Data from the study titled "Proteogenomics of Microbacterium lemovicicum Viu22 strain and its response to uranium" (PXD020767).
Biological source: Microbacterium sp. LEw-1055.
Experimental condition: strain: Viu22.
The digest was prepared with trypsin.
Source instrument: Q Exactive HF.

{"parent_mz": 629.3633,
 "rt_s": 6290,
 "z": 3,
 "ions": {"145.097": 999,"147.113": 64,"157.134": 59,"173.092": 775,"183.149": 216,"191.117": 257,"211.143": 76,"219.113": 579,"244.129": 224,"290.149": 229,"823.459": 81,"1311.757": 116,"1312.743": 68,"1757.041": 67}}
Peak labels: 147.11 (y1 +K); 1311.76 (y11); 173.09 (b2 +TA); 244.13 (b3 +A); 145.10 (a2); 183.15 (internal LP-CO); 191.12 (internal AF-CO); 211.14 (internal LP); 219.11 (internal AF); 290.15 (internal AAF)
Peptide: TAAFALPILDRLDLTQK - fairly confident, 90%
Formula: C86H144N22O25; Theoretical neutral mass: 1885.0673 Da; Error: +0.4 ppm; Matched intensity: 93%; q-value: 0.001; Measured neutral mass: 1885.068 Da; Stretches of unproven order: T1-A2, F4-L6, P7-Q16